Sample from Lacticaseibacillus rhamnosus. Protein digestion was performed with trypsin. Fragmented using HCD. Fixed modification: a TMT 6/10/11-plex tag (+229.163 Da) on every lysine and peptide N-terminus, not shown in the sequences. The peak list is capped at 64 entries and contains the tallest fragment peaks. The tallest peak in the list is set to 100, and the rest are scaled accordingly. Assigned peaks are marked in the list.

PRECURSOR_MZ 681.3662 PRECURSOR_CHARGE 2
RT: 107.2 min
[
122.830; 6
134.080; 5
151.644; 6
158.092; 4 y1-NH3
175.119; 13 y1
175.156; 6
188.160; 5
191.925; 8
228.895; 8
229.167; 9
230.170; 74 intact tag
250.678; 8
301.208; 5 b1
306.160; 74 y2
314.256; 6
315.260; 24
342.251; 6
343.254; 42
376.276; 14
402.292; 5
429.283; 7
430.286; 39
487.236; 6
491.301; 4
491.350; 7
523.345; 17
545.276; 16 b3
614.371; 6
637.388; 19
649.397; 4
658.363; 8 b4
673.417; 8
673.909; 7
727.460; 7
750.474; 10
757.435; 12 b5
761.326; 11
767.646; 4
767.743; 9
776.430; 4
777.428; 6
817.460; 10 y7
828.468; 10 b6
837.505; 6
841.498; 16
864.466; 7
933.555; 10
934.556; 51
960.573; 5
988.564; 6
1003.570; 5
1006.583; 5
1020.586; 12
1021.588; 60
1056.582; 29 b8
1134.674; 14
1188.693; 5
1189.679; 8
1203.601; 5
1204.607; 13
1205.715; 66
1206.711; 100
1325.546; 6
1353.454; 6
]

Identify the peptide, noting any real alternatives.
AEDIVALDMR - 99%